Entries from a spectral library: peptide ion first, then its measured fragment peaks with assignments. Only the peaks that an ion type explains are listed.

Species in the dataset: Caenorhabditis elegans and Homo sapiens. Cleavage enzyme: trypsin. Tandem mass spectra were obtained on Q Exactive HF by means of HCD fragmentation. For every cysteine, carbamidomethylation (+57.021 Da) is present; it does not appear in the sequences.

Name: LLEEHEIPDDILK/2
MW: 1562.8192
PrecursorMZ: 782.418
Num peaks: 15
110.072 100 H immonium
129.102 51 y_1-18
130.086 36 y_1-17
147.113 64 y_1
199.181 59 a_2
227.175 66 b_2
260.197 30 y_2
328.114 16 internal-PDD
622.325 10 b_5
700.391 32 y_6
723.370 11 a_6
751.365 31 b_6
864.448 34 b_7
942.521 11 y_8
1191.555 22 b_10
Certainty: 0.99

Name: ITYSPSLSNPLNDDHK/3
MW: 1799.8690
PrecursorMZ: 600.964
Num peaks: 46
129.103 15 y_1-18
130.086 8 y_1-17
136.076 100 Y immonium
147.113 18 y_1
157.097 19 internal-SP-28
167.082 25 internal-SP-18
173.129 17 internal-SL-28
183.149 28 internal-PL-28
185.092 36 internal-SP
187.144 68 a_2
197.128 15 b_2-18
201.123 12 internal-SL
202.083 7 internal-SN
211.145 10 internal-PL
215.139 44 b_2
223.108 16 internal-YS-28
237.124 26 internal-TY-28
251.102 12 internal-YS
253.093 9 internal-DH
254.114 14 internal-SPS-18
265.119 16 internal-TY
266.161 15 y_2-18
272.124 16 internal-SPS
280.165 23 internal-PSL-18
284.172 38 y_2
298.176 12 internal-PSL
352.149 7 internal-TYS
360.193 13 b_3-18
399.200 11 y_3
419.706 13 y_7(2+)
499.250 12 internal-PSLSN
514.225 8 y_4
628.268 28 y_5
660.316 7 y_12-17(2+)
668.825 15 y_12(2+)
669.331 16 y_12(2+) iso1
692.299 11 internal-PLNDDH
741.353 10 y_6
820.400 13 y_7-18
821.387 9 y_7-17
838.407 70 y_7
952.454 17 y_8
1039.483 31 y_9
1152.558 7 y_10
1239.593 12 y_11
1336.643 7 y_12
Certainty: 0.99

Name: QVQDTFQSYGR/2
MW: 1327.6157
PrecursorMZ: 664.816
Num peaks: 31
101.071 52 a_1
120.081 31 F immonium
136.076 27 Y immonium
158.092 9 y_1-17
175.119 34 y_1
188.103 12 internal-QS-28
198.087 15 internal-QS-18
200.140 100 a_2
210.124 45 b_2-18
211.108 29 b_2-17
216.098 27 internal-QS
228.134 33 b_2
232.141 27 y_2
244.092 19 internal-QD
338.182 16 b_3-18
339.166 34 b_3-17
395.204 20 y_3
453.210 13 b_4-18
454.197 9 b_4-17
482.236 51 y_4
542.247 15 y_9-18(2+)
555.240 12 b_5-17
593.269 14 y_5-17
610.295 41 y_5
655.810 55 precursor-18(2+)
757.363 47 y_6
858.414 57 y_7
973.440 64 y_8
1083.492 11 y_9-18
1084.470 22 y_9-17
1101.499 88 y_9
Certainty: 0.99